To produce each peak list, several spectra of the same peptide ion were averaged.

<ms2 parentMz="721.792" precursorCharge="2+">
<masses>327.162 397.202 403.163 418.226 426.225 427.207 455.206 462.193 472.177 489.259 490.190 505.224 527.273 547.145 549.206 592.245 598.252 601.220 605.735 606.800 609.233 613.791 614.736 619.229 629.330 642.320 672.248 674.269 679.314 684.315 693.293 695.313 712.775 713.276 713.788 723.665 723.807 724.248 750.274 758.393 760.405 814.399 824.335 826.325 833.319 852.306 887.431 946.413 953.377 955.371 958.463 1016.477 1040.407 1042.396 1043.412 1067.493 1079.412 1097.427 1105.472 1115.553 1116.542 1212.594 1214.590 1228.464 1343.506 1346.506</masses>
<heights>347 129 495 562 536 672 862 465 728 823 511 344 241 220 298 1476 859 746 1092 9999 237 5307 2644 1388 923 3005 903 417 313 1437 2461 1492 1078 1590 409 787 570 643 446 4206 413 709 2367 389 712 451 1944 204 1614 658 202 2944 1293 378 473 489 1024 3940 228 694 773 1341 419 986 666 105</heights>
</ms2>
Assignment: VDMGSEMTSEDGGK [secure]
PTMs: none | Formula: C55H91N15O26S2
Interpreted peaks:
y11 1097.427
y12++ 614.736
y7 693.293
y8 824.335
y9 953.377
precursor-NH3++ 713.276
y6 592.245
b6 619.229
y10 1040.407
y12-H2O++ 605.735
precursor-H2O++ 712.775
y11-H2O 1079.412
y12 1228.464
y13++ 672.248
b6-H2O 601.220
b5-H2O 472.177
y13 1343.506
b5 490.190
b4 403.163
a5 462.193
b7 750.274
precursor-NH3++ 13C 713.788
y5 505.224

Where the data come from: organism=Zea mays. For these spectra the fragmentation method was CID.